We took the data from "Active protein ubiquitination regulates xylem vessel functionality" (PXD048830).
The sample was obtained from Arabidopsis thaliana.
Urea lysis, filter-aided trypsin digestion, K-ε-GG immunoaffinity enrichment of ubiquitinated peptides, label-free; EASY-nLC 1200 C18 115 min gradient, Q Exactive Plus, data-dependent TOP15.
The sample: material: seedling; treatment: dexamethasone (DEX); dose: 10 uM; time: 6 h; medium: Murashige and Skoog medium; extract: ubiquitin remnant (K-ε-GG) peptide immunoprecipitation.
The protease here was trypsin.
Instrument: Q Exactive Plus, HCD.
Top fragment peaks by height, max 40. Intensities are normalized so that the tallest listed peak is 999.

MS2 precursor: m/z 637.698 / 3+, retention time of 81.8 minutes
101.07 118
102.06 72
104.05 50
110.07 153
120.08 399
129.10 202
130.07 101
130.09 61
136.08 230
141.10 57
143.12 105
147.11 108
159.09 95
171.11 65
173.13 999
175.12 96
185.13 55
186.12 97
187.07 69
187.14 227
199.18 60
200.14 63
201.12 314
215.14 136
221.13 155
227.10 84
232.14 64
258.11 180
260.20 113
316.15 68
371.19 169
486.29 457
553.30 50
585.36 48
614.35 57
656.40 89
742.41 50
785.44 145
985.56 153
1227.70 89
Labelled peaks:
- 147.11: y1
- 260.20: y2
- 486.29: y4
- 585.36: y5
- 656.40: y6
- 785.44: y7
- 985.56: y9
- 1227.70: y10
- 614.35: y10++
- 201.12: b2
- 316.15: b3
- 129.10: y1-H2O
- 130.09: y1-NH3
- 553.30: b6-H2O
- 173.13: a2
- 143.12: internal-AV-CO
- 171.11: internal-AV
- 185.13: internal-AL
- 187.07: internal-DA
- 227.10: internal-PE
- 258.11: internal-DAA
- 371.19: internal-DAAL
- 102.06: imm E
ID: TVDAALIK[GG]SIEAVPELK
ID confidence: 0.99
Elemental formula: C85H147N21O28
Monoisotopic mass: 1910.0724 Da
Bonds covered: 10 of 16
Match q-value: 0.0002
Observed mass: 1910.072 Da
Stretches of unproven order: T1-V2, A4-I7, S9-I10, P14-E15